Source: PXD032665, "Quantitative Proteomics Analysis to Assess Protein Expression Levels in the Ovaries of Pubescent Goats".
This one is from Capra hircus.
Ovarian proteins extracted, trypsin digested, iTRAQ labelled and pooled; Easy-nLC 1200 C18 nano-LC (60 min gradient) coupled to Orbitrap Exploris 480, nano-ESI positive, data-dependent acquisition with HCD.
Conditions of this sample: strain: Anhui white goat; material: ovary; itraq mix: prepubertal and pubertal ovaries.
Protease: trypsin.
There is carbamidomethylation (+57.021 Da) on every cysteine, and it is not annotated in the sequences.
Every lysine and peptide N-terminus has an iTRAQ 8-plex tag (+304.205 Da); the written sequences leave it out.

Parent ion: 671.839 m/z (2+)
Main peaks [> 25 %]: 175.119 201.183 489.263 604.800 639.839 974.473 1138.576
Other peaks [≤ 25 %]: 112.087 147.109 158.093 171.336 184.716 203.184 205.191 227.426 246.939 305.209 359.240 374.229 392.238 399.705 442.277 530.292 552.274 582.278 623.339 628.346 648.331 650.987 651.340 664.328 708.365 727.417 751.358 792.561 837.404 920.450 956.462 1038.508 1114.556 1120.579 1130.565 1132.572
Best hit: SCVGEM[Oxidation]LAR
Confidence: confident
Mods: oxidation on M6; Matched intensity: 28%; Backbone bonds with an ion: 7 of 8; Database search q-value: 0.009; Residues the ladder does not order: L7-A8
Peak assignments:
ion	m/z
y1	175.119
y3	359.240
b1	392.238
b2	552.274
b3	651.340
b4	708.365
b5	837.404
y1-NH3	158.093
y4-CH4SO	442.277
p-CH4SO^2	639.839
imm R-NH3	112.087